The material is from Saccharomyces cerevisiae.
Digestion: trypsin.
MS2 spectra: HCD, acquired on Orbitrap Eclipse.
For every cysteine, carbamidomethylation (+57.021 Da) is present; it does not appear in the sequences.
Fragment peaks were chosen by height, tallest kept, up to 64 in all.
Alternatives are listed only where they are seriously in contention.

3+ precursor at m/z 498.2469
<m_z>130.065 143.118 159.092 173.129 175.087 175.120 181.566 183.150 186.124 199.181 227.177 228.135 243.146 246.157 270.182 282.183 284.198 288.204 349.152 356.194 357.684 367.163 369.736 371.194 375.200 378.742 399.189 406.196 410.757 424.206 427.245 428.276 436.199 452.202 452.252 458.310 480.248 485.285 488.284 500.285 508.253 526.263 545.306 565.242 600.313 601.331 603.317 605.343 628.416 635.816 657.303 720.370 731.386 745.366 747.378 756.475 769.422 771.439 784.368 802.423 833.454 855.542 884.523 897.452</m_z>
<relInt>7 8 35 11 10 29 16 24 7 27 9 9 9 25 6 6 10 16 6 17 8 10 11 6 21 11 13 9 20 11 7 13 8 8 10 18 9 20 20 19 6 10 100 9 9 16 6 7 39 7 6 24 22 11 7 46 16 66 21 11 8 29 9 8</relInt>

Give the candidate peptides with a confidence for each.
{"ANK[+42.0106]STM[+15.9949]AWGLEAR": "very likely, 95%"}

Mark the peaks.
  143.118 imm K(ac)
  159.092 imm W
  175.120 y1
  246.157 y2
  356.194 b3
  357.684 y6-NH3^2+
  371.194 int. GLEA
  375.200 y3
  488.284 y4
  526.263 b5-H2O
  545.306 y5
  731.386 y6
  802.423 y7